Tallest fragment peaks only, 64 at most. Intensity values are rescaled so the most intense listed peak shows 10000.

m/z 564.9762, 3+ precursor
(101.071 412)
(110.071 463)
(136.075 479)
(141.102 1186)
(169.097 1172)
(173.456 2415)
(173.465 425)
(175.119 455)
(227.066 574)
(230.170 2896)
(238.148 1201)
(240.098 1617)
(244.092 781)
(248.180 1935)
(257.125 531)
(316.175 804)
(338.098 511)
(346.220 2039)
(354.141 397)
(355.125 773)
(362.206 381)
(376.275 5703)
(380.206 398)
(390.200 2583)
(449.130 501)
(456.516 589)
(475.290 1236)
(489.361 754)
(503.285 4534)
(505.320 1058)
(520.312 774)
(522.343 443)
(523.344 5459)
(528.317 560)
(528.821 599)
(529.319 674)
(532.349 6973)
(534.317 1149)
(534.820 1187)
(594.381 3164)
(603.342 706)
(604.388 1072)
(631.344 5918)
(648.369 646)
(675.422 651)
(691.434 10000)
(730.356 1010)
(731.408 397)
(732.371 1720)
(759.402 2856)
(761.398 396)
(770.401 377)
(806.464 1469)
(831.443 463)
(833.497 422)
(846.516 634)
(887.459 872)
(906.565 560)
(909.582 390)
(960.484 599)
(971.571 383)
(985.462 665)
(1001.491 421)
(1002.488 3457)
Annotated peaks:
m/z 101.071: imm. Q
m/z 141.102: int PA-CO
m/z 169.097: int PA
m/z 230.170: whole tag
m/z 244.092: int QD
m/z 257.125: int QQ
m/z 346.220: y4^2
m/z 362.206: a1
m/z 376.275: y1
m/z 390.200: b1
m/z 475.290: a2
m/z 503.285: b2
m/z 523.344: y2
m/z 594.381: y3
m/z 631.344: b3
m/z 691.434: y4
m/z 731.408: a4
m/z 759.402: b4
m/z 806.464: y5
m/z 887.459: b5
m/z 985.462: b6-NH3
m/z 1002.488: b6
Sequences that fit:
  [TMT6plex]-C[Carbamidomethyl]IQQQDPAFK[TMT6plex] (99%)
Elemental formula: C69[13C]8H123N17[15N]2O21S
Matched intensity: 60%
Bond coverage: 9 of 9
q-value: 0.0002
Neutral mass: 1691.907 Da
Residues whose order the peaks leave open: none

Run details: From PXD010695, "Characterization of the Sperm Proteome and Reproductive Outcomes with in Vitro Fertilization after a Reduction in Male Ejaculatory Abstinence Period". This sample is of Homo sapiens origin. Sample details: material: sperm from semen; clinical group: normal. Protease used: trypsin. The instrument in this experiment was Orbitrap Fusion; ions were fragmented by HCD.